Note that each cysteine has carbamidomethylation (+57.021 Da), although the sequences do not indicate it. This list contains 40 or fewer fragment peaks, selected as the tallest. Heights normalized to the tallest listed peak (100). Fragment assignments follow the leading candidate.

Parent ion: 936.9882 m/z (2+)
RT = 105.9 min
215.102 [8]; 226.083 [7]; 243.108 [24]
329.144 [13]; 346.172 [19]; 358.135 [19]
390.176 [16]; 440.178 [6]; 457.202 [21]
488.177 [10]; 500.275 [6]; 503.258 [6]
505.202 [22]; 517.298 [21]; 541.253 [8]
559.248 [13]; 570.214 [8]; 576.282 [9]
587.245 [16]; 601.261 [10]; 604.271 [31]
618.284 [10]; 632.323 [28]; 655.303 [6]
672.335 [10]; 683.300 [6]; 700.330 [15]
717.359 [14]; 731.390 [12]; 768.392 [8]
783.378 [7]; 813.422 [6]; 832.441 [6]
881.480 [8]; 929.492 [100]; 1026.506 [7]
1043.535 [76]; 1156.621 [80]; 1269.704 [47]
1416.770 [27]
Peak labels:
517.298 y4
632.323 y5 +D
731.390 y6 +V
832.441 y7 +T
929.492 y8 +P
1043.535 y9 +N
1156.621 y10 +I
1269.704 y11 +I
1416.770 y12 +F
215.102 b2 +VD
329.144 b3 +N
457.202 b4 +Q
604.271 b5 +F
717.359 b6 +I
500.275 y4-NH3
1026.506 y9-NH3
440.178 b4-NH3
587.245 b5-NH3
700.330 b6-NH3
243.108 internal NQ
358.135 internal DNQ
390.176 internal NQF
503.258 internal NQFI
505.202 internal DNQF
Putative IDs:
1. VDNQFIINPTVDQLEK (confidence 99%)
Mods: none; Molecular formula: C83H133N21O28; Calculated mass: 1871.9629 Da; Explained intensity: 81%; Species: Bacillus atrophaeus; Observed mass: 1871.962 Da; Residues whose order the peaks leave open: V1-D2, Q13-K16

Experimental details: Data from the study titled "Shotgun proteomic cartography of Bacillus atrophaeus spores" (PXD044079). Organism of origin: Bacillus atrophaeus ATCC 9372. Sample conditions: strain: ATCC 9372; material: spores; extract: SDS-PAGE single band, trypsin digest. Enzymatic digestion was performed using trypsin. Source instrument: Q Exactive HF.